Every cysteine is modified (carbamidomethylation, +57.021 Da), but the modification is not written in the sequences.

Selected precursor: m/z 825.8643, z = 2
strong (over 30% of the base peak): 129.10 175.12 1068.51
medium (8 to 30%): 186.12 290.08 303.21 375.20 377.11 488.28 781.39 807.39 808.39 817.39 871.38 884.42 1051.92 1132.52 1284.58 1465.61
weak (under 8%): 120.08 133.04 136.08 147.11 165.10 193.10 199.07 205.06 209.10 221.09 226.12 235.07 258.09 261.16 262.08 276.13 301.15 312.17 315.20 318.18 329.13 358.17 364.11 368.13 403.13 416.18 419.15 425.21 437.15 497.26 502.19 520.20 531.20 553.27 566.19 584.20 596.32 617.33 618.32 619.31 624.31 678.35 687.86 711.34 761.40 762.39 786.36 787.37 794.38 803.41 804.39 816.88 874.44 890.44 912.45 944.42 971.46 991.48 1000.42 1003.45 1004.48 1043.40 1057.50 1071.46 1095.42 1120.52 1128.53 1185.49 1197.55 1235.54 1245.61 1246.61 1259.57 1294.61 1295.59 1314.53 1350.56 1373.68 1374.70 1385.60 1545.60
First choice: GKDDDETSWELGGNK, probability 0.90
Mods: none
Molecular formula: C68H103N19O29
Monoisotopic mass: 1649.7169 Da
Share of listed intensity explained: 20%
Backbone bonds with an ion: 13 of 14
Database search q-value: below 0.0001
From protein: Transcriptional coactivator p15 (PC4) C-terminal domain-containing protein (100115748, A0A7M7QT92)
Location: 77-91
Species: Nasonia vitripennis
Annotated peaks:
m/z 129.10: y1-18
m/z 147.11: y1
m/z 186.12: b2
m/z 261.16: y2
m/z 301.15: b3
m/z 318.18: y3
m/z 358.17: y4-17
m/z 375.20: y4
m/z 416.18: b4
m/z 488.28: y5
m/z 531.20: b5
m/z 617.33: y6
m/z 803.41: y7
m/z 890.44: y8
m/z 991.48: y9
m/z 1120.52: y10
m/z 1235.54: y11
m/z 1350.56: y12
m/z 1465.61: y13
Looks chimeric with: YGM[Oxidation]SEPSPYAQSYR (2+), giving y1 175.12, b2 221.09, b3 368.13, y3 425.21, y4 553.27, y5 624.31, y7 884.42, y8 971.46, y9 1068.51, y10 1197.55, y11 1284.58, b12 1314.53

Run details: Organism of origin: Nasonia vitripennis. Protein digestion was performed with trypsin. Source instrument: Q Exactive HF.